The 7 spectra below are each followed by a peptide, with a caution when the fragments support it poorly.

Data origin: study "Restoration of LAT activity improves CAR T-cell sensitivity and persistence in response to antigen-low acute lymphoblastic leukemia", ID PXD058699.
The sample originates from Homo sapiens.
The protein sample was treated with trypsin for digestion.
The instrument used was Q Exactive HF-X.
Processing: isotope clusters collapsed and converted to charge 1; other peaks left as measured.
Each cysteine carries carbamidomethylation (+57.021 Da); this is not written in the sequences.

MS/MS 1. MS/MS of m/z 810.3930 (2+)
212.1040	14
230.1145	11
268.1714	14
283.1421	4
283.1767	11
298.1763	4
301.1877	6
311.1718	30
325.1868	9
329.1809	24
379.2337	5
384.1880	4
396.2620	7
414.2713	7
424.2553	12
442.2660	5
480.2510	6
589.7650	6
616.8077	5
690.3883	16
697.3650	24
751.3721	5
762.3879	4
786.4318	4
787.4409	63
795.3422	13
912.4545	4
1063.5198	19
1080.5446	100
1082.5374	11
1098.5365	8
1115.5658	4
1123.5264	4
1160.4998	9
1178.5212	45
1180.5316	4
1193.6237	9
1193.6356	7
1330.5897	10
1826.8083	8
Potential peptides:
1. GATVLPANTPGNVGS[Phospho]GK: 90%
Theoretical neutral mass: 1618.7716 Da; Intensity explained: 59%; Protein: Oxysterol-binding protein 1 (OSBP, P22059); Observed mass: 1618.771 Da
Interpreted peaks:
* 1080.5446 = y12-H3PO4
* 1178.5212 = y12
* 311.1718 = b4-H2O
* 697.3650 = y8-H3PO4
* 329.1809 = b4
* 212.1040 = b3-H2O
* 795.3422 = y8
* 424.2553 = b5-H2O
* 230.1145 = b3
* 1193.6237 = y13-H3PO4
* 1160.4998 = y12-H2O
* 414.2713 = a5
* 301.1877 = a4
* 589.7650 = y12²⁺
* 442.2660 = b5
* 912.4545 = y10-H3PO4
* 283.1421 = internal PAN
* 384.1880 = internal PANT

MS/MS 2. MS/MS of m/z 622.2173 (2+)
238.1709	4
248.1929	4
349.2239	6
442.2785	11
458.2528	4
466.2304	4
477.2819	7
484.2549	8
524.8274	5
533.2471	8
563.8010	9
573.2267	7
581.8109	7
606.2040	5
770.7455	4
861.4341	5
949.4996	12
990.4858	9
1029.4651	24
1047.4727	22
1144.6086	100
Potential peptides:
1. FS[Phospho]QS[Phospho]TGDVDK: 35%
2. FS[Phospho]QST[Phospho]GDVDK: 15%
3. FSQS[Phospho]T[Phospho]GDVDK: 10%
4. other: 40%
Observed mass: 1242.420 Da
Interpreted peaks (first sequence):
* 533.2471 = y5
* 573.2267 = parent-H3PO4²⁺

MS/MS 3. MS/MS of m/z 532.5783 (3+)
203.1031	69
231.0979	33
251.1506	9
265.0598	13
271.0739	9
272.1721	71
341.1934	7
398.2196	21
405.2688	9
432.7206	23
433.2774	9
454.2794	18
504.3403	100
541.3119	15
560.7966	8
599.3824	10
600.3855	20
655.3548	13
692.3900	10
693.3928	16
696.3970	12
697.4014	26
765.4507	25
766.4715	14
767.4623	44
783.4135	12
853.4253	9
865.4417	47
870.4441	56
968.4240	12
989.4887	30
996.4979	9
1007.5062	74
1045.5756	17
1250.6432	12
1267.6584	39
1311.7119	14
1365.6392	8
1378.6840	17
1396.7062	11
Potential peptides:
1. TEFLHSQNSLS[Phospho]PR: 98%
Theoretical neutral mass: 1594.7141 Da; Intensity explained: 50%; Protein: Signal-induced proliferation-associated protein 1 (SIPA1, Q96FS4); Observed mass: 1594.713 Da
Interpreted peaks:
* 1007.5062 = y9-H3PO4
* 272.1721 = y2
* 203.1031 = a2
* 870.4441 = y8-H3PO4
* 1267.6584 = y11-H3PO4
* 231.0979 = b2
* 398.2196 = internal FLH
* 454.2794 = y4-H3PO4
* 541.3119 = y5-H3PO4
* 265.0598 = internal S[Phospho]P
* 655.3548 = y6-H3PO4
* 783.4135 = y7-H3PO4
* 968.4240 = y8
* 1396.7062 = y12-H3PO4
* 251.1506 = internal LH
* 560.7966 = y10-H3PO4²⁺
* 1365.6392 = y11
* 341.1934 = y3-H3PO4

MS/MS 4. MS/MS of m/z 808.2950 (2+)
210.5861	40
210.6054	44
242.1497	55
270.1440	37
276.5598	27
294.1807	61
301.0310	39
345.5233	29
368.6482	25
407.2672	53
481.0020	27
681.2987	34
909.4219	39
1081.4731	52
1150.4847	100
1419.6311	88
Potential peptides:
1. S[Phospho]SLS[Phospho]GDEEDELFK: 50%
2. SS[Phospho]LS[Phospho]GDEEDELFK: 35%
Protein: FK506-binding protein 15 (FKBP15, Q5T1M5); Observed mass: 1614.575 Da
Interpreted peaks (first sequence):
* 1150.4847 = y10-H3PO4
* 294.1807 = y2
* 407.2672 = y3
* 1081.4731 = y9
* 909.4219 = y7
* 270.1440 = b3-H3PO4

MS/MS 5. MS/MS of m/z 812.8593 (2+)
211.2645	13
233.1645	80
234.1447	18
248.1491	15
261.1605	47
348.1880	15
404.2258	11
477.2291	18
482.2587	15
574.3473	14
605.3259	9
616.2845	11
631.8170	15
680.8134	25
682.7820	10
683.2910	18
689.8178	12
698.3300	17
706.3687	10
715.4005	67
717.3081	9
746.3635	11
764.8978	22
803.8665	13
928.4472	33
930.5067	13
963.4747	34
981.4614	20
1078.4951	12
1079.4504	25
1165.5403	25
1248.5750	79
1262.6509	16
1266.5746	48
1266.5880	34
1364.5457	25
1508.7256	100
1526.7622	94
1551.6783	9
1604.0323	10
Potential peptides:
1. LFTSDS[Phospho]STTKENSK: 50%
2. LFTSDSS[Phospho]TTKENSK: 25%
3. LFTSDSST[Phospho]TKENSK: 20%
Protein: Cell division cycle protein 27 homolog (CDC27, P30260); Observed mass: 1623.704 Da
Interpreted peaks (first sequence):
* 233.1645 = a2
* 1266.5746 = y12-H3PO4
* 261.1605 = b2
* 963.4747 = y9-H3PO4
* 1165.5403 = y11-H3PO4
* 1364.5457 = y12
* 477.2291 = y4
* 234.1447 = y2
* 348.1880 = y3
* 1078.4951 = y10-H3PO4
* 706.3687 = y6
* 682.7820 = y12²⁺
* 605.3259 = y5

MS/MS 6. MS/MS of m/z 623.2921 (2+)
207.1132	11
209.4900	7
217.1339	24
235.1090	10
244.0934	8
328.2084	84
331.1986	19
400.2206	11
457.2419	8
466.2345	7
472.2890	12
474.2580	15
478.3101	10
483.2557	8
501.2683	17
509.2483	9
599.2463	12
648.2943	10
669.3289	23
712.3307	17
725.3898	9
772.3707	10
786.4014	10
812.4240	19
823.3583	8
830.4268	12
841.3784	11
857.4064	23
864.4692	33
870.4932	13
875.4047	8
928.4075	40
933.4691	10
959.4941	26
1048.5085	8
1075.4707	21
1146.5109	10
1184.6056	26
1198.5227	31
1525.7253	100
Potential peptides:
1. VAFSEITS[Phospho]PSK: 95%
Theoretical neutral mass: 1244.5690 Da; Intensity explained: 24%; Protein: Origin recognition complex subunit 1 (ORC1, Q13415); Observed mass: 1244.570 Da
Interpreted peaks:
* 928.4075 = y8
* 1075.4707 = y9
* 331.1986 = y3
* 501.2683 = y5-H3PO4
* 712.3307 = y6
* 599.2463 = y5
* 830.4268 = y8-H3PO4
* 400.2206 = y4-H3PO4
* 841.3784 = y7
* 1146.5109 = y10
* 823.3583 = y7-H2O

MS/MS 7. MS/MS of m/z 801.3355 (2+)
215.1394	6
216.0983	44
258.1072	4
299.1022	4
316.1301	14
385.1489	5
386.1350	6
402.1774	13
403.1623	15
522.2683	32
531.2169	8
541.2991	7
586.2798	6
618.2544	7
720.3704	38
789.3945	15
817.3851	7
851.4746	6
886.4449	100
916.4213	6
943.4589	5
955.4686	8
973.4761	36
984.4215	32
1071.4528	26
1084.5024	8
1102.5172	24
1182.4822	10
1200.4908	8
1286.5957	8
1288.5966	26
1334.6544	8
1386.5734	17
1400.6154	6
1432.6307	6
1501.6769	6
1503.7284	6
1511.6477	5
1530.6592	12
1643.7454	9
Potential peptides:
1. SQWESPS[Phospho]PTPSYR: 98%
Theoretical neutral mass: 1600.6559 Da; Intensity explained: 77%; Protein: Pre-mRNA-splicing factor ATP-dependent RNA helicase PRP16 (DHX38, Q92620); Observed mass: 1600.656 Da
Interpreted peaks:
* 886.4449 = y8-H3PO4
* 216.0983 = b2
* 720.3704 = y6
* 973.4761 = y9-H3PO4
* 984.4215 = y8
* 522.2683 = y4
* 1288.5966 = y11-H3PO4
* 1071.4528 = y9
* 1102.5172 = y10-H3PO4
* 1386.5734 = y11
* 789.3945 = y7-H3PO4
* 403.1623 = internal WES
* 316.1301 = internal WE
* 402.1774 = b3
* 1182.4822 = y10-H2O
* 531.2169 = b4
* 1200.4908 = y10
* 618.2544 = b5
* 385.1489 = b3-NH3